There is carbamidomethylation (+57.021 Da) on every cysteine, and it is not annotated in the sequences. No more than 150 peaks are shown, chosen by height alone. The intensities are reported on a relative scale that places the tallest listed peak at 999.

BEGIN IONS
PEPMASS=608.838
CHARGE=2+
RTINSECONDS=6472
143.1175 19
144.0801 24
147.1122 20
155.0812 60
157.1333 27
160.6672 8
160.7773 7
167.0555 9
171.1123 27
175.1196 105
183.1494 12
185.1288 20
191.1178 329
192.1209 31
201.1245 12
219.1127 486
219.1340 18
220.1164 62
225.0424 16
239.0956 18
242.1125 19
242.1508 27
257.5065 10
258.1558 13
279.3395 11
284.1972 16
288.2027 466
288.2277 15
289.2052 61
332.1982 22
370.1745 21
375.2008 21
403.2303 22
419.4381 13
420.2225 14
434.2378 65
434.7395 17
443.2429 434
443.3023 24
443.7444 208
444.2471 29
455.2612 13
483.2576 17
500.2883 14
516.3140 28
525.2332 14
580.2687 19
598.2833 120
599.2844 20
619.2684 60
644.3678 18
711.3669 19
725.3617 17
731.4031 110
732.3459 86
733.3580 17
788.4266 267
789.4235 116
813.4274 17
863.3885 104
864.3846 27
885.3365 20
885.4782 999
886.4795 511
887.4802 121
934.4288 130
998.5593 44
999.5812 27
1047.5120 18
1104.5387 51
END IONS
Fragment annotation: 175.12 y1+ +R; 288.20 y2+ +L; 403.23 y3+ +D; 516.31 y4+ +I; 644.37 y5+ +Q; 731.40 y6+ +S; 788.43 y7+ +G; 885.48 y8+ +P; 443.24 y8++; 998.56 y9+ +L; 219.11 b2+ +AF; 332.20 b3+ +L; 434.24 y8-H2O++; 191.12 a2+; 155.08 internal PG; 242.11 internal PGS; 242.15 internal QI; 370.17 internal PGSQ; 483.26 internal PGSQI; 598.28 internal PGSQID; 192.12 a2+ isotope; 220.12 b2+ isotope; 289.21 y2+ isotope; 434.74 y8-H2O++ isotope; 443.74 y8++ isotope; 444.25 y8++ 2nd isotope; 599.28 internal PGSQID isotope; 789.42 y7+ isotope; 886.48 y8+ isotope; 887.48 y8+ 2nd isotope
Potential peptides:
1. AFLPGSQIDLR | 99%
Modifications: none | Molecular formula: C55H89N15O16 | Theoretical neutral mass: 1215.6612 Da | Cleavages seen: 9 of 10 | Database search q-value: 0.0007 | Stretches of unproven order: A1-F2

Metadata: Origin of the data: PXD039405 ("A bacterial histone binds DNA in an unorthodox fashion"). The sample: organism: Bdellovibrio bacteriovorus; material: cells; extract: whole cell extract; method: Q Exactive, HCD, 120 min gradient. Digestion was done with trypsin. MS/MS fragmentation: HCD.